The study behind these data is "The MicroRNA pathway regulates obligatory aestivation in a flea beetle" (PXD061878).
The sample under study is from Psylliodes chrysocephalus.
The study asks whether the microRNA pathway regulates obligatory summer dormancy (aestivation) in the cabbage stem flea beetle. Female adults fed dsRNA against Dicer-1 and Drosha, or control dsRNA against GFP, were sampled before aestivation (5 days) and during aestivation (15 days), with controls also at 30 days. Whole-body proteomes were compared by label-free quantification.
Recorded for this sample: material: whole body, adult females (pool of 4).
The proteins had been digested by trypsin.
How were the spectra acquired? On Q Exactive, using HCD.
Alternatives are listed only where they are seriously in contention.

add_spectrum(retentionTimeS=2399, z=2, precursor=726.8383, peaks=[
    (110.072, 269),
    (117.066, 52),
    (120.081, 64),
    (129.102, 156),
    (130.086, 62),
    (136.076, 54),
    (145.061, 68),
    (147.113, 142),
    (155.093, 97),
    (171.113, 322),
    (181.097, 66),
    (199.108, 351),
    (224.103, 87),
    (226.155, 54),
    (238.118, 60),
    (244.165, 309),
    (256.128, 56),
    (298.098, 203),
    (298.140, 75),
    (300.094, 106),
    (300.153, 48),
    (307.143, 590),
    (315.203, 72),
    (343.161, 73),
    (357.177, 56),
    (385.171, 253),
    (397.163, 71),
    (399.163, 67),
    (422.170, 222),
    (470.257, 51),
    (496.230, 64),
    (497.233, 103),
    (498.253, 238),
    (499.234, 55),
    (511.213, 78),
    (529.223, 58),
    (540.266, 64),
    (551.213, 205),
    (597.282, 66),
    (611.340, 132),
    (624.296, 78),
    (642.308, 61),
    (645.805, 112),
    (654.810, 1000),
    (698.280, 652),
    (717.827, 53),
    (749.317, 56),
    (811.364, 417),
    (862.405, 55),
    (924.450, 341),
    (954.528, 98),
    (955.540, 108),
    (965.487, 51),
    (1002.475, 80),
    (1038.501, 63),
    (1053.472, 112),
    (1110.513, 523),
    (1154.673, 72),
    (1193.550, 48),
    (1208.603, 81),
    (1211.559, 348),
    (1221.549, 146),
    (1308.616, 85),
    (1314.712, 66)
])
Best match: GSPTGELIFEDC[Carbamidomethyl]K
ID confidence: 0.99
Molecular formula: C62H97N15O23S
Error: +1.2 ppm
From protein: Isovaleryl-CoA dehydrogenase, mitochondrial (PSYICH_LOCUS4367, A0A9P0G5R0)
Observed mass: 1451.662 Da
Stretches of unproven order: G1-S2, G5-E6
Matched peaks: a2 (117.066) | F immonium (120.081) | y1-H2O (129.102) | y1-NH3 (130.086) | b2 (145.061) | y1 (147.113) | internal-PT-CO (171.113) | internal-PT-H2O (181.097) | internal-PT (199.108) | b3-H2O (224.103) | internal-PTG-H2O (238.118) | internal-PTG (256.128) | internal-GEL (300.153) | y2 (307.143) | b4 (343.161) | internal-PTGE (385.171) | y3 (422.170) | internal-PTGEL (498.253) | b6-H2O (511.213) | b6 (529.223) | y4 (551.213) | y10-H2O++ (597.282) | internal-PTGELI (611.340) | b7-H2O (624.296) | b7 (642.308) | y11-H2O++ (645.805) | y11++ (654.810) | y5 (698.280) | parent-H2O++ (717.827) | y6 (811.364) | y7 (924.450) | y9 (1110.513) | y10-H2O (1193.550) | y10 (1211.559) | y11 (1308.616)